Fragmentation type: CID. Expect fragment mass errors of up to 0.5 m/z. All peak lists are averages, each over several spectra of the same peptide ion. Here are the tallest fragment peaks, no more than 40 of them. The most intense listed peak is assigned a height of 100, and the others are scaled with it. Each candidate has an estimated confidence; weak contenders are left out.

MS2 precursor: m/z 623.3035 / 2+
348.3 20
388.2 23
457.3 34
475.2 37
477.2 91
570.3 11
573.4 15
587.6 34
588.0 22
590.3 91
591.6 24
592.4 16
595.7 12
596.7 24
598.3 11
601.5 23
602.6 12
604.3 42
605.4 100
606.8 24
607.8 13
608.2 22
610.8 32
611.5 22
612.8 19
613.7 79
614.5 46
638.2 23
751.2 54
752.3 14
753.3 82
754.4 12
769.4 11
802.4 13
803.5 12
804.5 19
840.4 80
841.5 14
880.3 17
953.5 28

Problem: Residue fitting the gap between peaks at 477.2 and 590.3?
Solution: The residue matching the gap of 113.1 is leucine or isoleucine (L/I), residue mass 113.1.

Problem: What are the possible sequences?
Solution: EYLSYIESNK - 0.99

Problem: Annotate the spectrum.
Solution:
348.3,y3
388.2,b3-H2O
475.2,b4-H2O
477.2,y4
590.3,y5
638.2,b5-H2O
753.3,y6
754.4,y6 M+1
769.4,b6
840.4,y7
841.5,y7 M+1
880.3,b7-H2O
953.5,y8

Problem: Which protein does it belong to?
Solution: Probable cysteine--tRNA ligase (SPAC29E6.06c, Q09860), residues 744 to 753.

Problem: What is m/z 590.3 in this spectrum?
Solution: m/z 590.3 = y5; the last 5 residues (IESNK), charge 1+.

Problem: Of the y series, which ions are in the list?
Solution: y3, y4, y5, y6, y7 and y8.

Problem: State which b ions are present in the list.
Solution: b6.